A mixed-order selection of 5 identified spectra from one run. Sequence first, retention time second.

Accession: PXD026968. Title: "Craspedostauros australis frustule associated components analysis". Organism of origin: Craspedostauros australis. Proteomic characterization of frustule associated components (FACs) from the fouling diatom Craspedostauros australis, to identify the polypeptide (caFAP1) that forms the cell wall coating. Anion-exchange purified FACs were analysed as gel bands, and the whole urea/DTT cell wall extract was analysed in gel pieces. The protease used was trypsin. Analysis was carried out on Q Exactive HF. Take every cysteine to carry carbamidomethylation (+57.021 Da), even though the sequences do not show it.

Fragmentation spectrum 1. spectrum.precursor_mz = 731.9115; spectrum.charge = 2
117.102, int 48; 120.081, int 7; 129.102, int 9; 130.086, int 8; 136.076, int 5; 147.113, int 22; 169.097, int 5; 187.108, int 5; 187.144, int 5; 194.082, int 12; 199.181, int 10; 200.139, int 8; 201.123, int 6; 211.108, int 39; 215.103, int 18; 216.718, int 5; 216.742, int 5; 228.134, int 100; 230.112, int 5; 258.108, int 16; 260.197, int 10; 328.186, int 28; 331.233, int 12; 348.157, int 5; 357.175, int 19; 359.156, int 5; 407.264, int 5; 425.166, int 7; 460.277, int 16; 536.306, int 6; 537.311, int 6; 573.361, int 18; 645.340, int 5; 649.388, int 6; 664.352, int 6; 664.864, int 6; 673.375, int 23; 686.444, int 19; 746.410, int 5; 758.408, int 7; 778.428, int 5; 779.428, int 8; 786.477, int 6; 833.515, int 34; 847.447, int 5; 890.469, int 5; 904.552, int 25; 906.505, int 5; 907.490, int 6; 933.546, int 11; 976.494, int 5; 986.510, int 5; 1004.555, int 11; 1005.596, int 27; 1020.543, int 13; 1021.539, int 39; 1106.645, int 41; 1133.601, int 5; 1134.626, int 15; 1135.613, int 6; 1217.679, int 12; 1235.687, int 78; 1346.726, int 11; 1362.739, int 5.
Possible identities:
  VQETTAFLLEALK (prob. 99%)
Explained peaks:
117.102, int 48 (?); 120.081, int 7 (F immonium); 129.102, int 9 (y1-H2O); 130.086, int 8 (y1-NH3); 136.076, int 5 (?); 147.113, int 22 (y1); 169.097, int 5 (?); 187.108, int 5 (?); 187.144, int 5 (?); 194.082, int 12 (?); 199.181, int 10 (?); 200.139, int 8 (a2); 201.123, int 6 (?); 211.108, int 39 (b2-NH3); 215.103, int 18 (?); 216.718, int 5 (?); 216.742, int 5 (?); 228.134, int 100 (b2); 230.112, int 5 (int(QE-CO)); 258.108, int 16 (int(QE)); 260.197, int 10 (y2); 328.186, int 28 (?); 331.233, int 12 (y3); 348.157, int 5 (?); 357.175, int 19 (b3); 359.156, int 5 (int(QET)); 407.264, int 5 (?); 425.166, int 7 (?); 460.277, int 16 (y4); 536.306, int 6 (?); 537.311, int 6 (?); 573.361, int 18 (y5); 645.340, int 5 (?); 649.388, int 6 (?); 664.352, int 6 (?); 664.864, int 6 (?); 673.375, int 23 (y12-H2O²⁺); 686.444, int 19 (y6); 746.410, int 5 (?); 758.408, int 7 (?); 778.428, int 5 (?); 779.428, int 8 (?); 786.477, int 6 (?); 833.515, int 34 (y7); 847.447, int 5 (?); 890.469, int 5 (b8); 904.552, int 25 (y8); 906.505, int 5 (?); 907.490, int 6 (?); 933.546, int 11 (?); 976.494, int 5 (?); 986.510, int 5 (b9-NH3); 1004.555, int 11 (?); 1005.596, int 27 (y9); 1020.543, int 13 (?); 1021.539, int 39 (?); 1106.645, int 41 (y10); 1133.601, int 5 (?); 1134.626, int 15 (?); 1135.613, int 6 (?); 1217.679, int 12 (y11-H2O); 1235.687, int 78 (y11); 1346.726, int 11 (y12-NH3); 1362.739, int 5 (?).
Retention time: 62.0 min

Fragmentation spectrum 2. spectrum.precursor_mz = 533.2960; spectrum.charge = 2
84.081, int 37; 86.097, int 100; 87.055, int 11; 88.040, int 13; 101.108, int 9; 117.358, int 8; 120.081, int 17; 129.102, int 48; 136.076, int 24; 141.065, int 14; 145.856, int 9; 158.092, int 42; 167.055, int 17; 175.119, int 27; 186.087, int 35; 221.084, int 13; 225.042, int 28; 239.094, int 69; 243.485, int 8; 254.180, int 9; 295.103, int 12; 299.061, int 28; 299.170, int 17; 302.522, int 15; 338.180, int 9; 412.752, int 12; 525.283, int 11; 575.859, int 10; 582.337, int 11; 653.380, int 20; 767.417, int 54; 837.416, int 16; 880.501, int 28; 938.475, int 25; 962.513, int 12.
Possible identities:
  NALNAFLFR (prob. 99%)
Explained peaks:
84.081, int 37 (?); 86.097, int 100 (L/I immonium); 87.055, int 11 (a1); 88.040, int 13 (?); 101.108, int 9 (?); 117.358, int 8 (?); 120.081, int 17 (F immonium); 129.102, int 48 (?); 136.076, int 24 (?); 141.065, int 14 (?); 145.856, int 9 (?); 158.092, int 42 (a2); 167.055, int 17 (?); 175.119, int 27 (y1); 186.087, int 35 (b2); 221.084, int 13 (?); 225.042, int 28 (?); 239.094, int 69 (?); 243.485, int 8 (?); 254.180, int 9 (?); 295.103, int 12 (?); 299.061, int 28 (?); 299.170, int 17 (b3); 302.522, int 15 (?); 338.180, int 9 (?); 412.752, int 12 (?); 525.283, int 11 (?); 575.859, int 10 (?); 582.337, int 11 (y4); 653.380, int 20 (y5); 767.417, int 54 (y6); 837.416, int 16 (?); 880.501, int 28 (y7); 938.475, int 25 (?); 962.513, int 12 (?).
Retention time: 57.4 min

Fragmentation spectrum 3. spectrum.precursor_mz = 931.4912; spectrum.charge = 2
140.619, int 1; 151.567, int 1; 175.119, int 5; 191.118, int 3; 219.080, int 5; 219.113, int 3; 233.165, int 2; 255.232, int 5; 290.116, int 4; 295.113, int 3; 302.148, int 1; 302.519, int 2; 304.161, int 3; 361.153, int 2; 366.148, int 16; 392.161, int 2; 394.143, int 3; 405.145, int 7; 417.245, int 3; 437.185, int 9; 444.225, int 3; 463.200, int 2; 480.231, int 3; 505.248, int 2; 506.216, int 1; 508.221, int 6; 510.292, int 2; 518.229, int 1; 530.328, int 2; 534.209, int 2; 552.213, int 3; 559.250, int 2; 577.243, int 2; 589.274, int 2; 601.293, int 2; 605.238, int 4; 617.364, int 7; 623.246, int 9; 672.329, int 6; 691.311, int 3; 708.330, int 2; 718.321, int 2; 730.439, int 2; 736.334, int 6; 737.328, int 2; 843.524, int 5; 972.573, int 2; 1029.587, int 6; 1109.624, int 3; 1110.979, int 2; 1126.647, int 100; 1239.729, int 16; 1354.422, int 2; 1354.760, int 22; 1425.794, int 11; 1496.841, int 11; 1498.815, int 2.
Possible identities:
  AFM[+15.9949]AADLPGELISLLER (prob. 99%)
Explained peaks:
140.619, int 1 (?); 151.567, int 1 (?); 175.119, int 5 (y1); 191.118, int 3 (a2); 219.080, int 5 (int(M[+15.9949]A)); 219.113, int 3 (b2); 233.165, int 2 (?); 255.232, int 5 (?); 290.116, int 4 (int(M[+15.9949]AA)); 295.113, int 3 (int(FM[+15.9949])); 302.148, int 1 (b3-CH4SO); 302.519, int 2 (?); 304.161, int 3 (y2); 361.153, int 2 (?); 366.148, int 16 (b3); 392.161, int 2 (?); 394.143, int 3 (?); 405.145, int 7 (int(M[+15.9949]AAD)); 417.245, int 3 (y3); 437.185, int 9 (b4); 444.225, int 3 (b5-CH4SO); 463.200, int 2 (?); 480.231, int 3 (a5); 505.248, int 2 (?); 506.216, int 1 (?); 508.221, int 6 (b5); 510.292, int 2 (int(PGELI)); 518.229, int 1 (?); 530.328, int 2 (y4); 534.209, int 2 (?); 552.213, int 3 (?); 559.250, int 2 (b6-CH4SO); 577.243, int 2 (?); 589.274, int 2 (?); 601.293, int 2 (?); 605.238, int 4 (b6-H2O); 617.364, int 7 (y5); 623.246, int 9 (b6); 672.329, int 6 (?); 691.311, int 3 (?); 708.330, int 2 (?); 718.321, int 2 (b7-H2O); 730.439, int 2 (y6); 736.334, int 6 (b7); 737.328, int 2 (?); 843.524, int 5 (y7); 972.573, int 2 (y8); 1029.587, int 6 (y9); 1109.624, int 3 (y10-NH3); 1110.979, int 2 (?); 1126.647, int 100 (y10); 1239.729, int 16 (y11); 1354.422, int 2 (?); 1354.760, int 22 (y12); 1425.794, int 11 (y13); 1496.841, int 11 (y14); 1498.815, int 2 (?).
Retention time: 81.0 min

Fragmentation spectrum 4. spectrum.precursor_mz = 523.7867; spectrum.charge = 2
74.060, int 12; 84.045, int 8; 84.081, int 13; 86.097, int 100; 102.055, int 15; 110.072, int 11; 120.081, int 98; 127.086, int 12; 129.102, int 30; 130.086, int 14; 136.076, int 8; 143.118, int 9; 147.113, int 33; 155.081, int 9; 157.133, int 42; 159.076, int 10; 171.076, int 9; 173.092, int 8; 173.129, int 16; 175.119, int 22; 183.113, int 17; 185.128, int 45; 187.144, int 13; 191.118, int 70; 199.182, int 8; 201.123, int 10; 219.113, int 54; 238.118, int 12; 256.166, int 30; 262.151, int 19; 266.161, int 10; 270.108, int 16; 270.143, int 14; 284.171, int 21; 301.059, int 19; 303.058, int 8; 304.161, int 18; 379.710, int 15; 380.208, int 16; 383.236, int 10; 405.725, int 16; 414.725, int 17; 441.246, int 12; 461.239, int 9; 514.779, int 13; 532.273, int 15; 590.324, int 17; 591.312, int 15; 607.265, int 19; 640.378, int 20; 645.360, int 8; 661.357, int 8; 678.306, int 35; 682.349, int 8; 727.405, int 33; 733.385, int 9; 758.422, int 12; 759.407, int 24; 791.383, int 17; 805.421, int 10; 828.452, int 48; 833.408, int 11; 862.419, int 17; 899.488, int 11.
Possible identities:
  FATSGTVVHK (prob. 99%)
Explained peaks:
74.060, int 12 (T immonium); 84.045, int 8 (?); 84.081, int 13 (K-NH3 immonium); 86.097, int 100 (?); 102.055, int 15 (?); 110.072, int 11 (H immonium); 120.081, int 98 (F immonium); 127.086, int 12 (?); 129.102, int 30 (y1-H2O); 130.086, int 14 (y1-NH3); 136.076, int 8 (?); 143.118, int 9 (?); 147.113, int 33 (y1); 155.081, int 9 (?); 157.133, int 42 (?); 159.076, int 10 (?); 171.076, int 9 (?); 173.092, int 8 (?); 173.129, int 16 (?); 175.119, int 22 (?); 183.113, int 17 (?); 185.128, int 45 (?); 187.144, int 13 (?); 191.118, int 70 (a2); 199.182, int 8 (?); 201.123, int 10 (?); 219.113, int 54 (b2); 238.118, int 12 (?); 256.166, int 30 (?); 262.151, int 19 (?); 266.161, int 10 (y2-H2O); 270.108, int 16 (?); 270.143, int 14 (?); 284.171, int 21 (y2); 301.059, int 19 (?); 303.058, int 8 (?); 304.161, int 18 (?); 379.710, int 15 (?); 380.208, int 16 (?); 383.236, int 10 (y3); 405.725, int 16 (y8-H2O²⁺); 414.725, int 17 (y8²⁺); 441.246, int 12 (y9-H2O²⁺); 461.239, int 9 (?); 514.779, int 13 (precursor-H2O²⁺); 532.273, int 15 (?); 590.324, int 17 (?); 591.312, int 15 (?); 607.265, int 19 (?); 640.378, int 20 (y6); 645.360, int 8 (?); 661.357, int 8 (?); 678.306, int 35 (?); 682.349, int 8 (?); 727.405, int 33 (y7); 733.385, int 9 (?); 758.422, int 12 (?); 759.407, int 24 (?); 791.383, int 17 (?); 805.421, int 10 (?); 828.452, int 48 (y8); 833.408, int 11 (?); 862.419, int 17 (?); 899.488, int 11 (y9).
Retention time: 35.3 min

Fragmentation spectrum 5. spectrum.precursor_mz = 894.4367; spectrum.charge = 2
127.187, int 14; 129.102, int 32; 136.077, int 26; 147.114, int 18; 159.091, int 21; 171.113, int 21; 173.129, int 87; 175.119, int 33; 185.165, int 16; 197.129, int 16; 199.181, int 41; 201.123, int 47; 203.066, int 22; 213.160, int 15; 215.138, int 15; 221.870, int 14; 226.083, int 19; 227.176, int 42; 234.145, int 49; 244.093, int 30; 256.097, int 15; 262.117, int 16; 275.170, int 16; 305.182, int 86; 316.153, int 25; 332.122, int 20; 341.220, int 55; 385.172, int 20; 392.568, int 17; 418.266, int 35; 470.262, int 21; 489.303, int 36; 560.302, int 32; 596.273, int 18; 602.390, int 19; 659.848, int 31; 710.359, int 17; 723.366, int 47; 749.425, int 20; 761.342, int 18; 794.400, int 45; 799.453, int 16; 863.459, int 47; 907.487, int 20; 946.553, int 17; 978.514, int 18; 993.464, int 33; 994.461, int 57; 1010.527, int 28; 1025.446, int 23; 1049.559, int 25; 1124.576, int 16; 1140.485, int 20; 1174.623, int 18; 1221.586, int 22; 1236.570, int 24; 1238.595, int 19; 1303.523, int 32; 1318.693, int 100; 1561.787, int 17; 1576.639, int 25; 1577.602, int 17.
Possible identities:
  SIDSFNNFNM[+15.9949]IALASK (prob. 99%)
Explained peaks:
127.187, int 14 (?); 129.102, int 32 (y1-H2O); 136.077, int 26 (?); 147.114, int 18 (y1); 159.091, int 21 (?); 171.113, int 21 (?); 173.129, int 87 (a2); 175.119, int 33 (?); 185.165, int 16 (?); 197.129, int 16 (?); 199.181, int 41 (?); 201.123, int 47 (b2); 203.066, int 22 (?); 213.160, int 15 (?); 215.138, int 15 (?); 221.870, int 14 (?); 226.083, int 19 (?); 227.176, int 42 (?); 234.145, int 49 (y2); 244.093, int 30 (?); 256.097, int 15 (?); 262.117, int 16 (?); 275.170, int 16 (?); 305.182, int 86 (y3); 316.153, int 25 (b3); 332.122, int 20 (?); 341.220, int 55 (?); 385.172, int 20 (b4-H2O); 392.568, int 17 (?); 418.266, int 35 (y4); 470.262, int 21 (?); 489.303, int 36 (y5); 560.302, int 32 (?); 596.273, int 18 (?); 602.390, int 19 (y6); 659.848, int 31 (?); 710.359, int 17 (?); 723.366, int 47 (?); 749.425, int 20 (y7); 761.342, int 18 (?); 794.400, int 45 (?); 799.453, int 16 (?); 863.459, int 47 (y8); 907.487, int 20 (?); 946.553, int 17 (?); 978.514, int 18 (?); 993.464, int 33 (?); 994.461, int 57 (?); 1010.527, int 28 (y9); 1025.446, int 23 (?); 1049.559, int 25 (?); 1124.576, int 16 (y10); 1140.485, int 20 (?); 1174.623, int 18 (y11-CH4SO); 1221.586, int 22 (y11-NH3); 1236.570, int 24 (?); 1238.595, int 19 (?); 1303.523, int 32 (?); 1318.693, int 100 (?); 1561.787, int 17 (?); 1576.639, int 25 (?); 1577.602, int 17 (?).
Retention time: 54.0 min